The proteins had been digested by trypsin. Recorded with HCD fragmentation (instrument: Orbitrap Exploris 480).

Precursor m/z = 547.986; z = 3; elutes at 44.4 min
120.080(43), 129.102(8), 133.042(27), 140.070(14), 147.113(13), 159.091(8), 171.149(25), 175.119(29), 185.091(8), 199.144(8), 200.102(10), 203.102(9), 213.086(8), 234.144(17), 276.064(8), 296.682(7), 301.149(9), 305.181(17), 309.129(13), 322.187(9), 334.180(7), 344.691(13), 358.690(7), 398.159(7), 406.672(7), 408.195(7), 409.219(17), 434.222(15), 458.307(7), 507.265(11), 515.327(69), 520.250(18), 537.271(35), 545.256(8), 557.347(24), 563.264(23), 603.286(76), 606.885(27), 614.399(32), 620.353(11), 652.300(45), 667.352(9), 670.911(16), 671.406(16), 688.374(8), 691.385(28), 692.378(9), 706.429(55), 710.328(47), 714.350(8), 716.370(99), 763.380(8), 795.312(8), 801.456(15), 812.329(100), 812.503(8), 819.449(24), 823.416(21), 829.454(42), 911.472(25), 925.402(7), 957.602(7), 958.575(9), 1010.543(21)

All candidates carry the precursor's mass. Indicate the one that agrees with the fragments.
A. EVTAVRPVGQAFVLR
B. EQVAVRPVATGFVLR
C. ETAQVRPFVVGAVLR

It's C: ETAQVRPFVVGAVLR. Match counts for b and y ions: 1 for A, 1 for B and 8 for C.

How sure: 99%
Peak annotations: 120.08 (imm F); 175.12 (y1+); 203.10 (a2+); 213.09 (b2-H2O+); 301.15 (int TAQ); 334.18 (b6-H2O++); 458.31 (y4+); 515.33 (y5+); 557.35 (y10++); 606.89 (y11++); 614.40 (y6+); 667.35 (b6-H2O+); 670.91 (y12++); 671.41 (y12++ iso1); 706.43 (y13++); 911.47 (b8-H2O+); 1010.54 (b9-H2O+)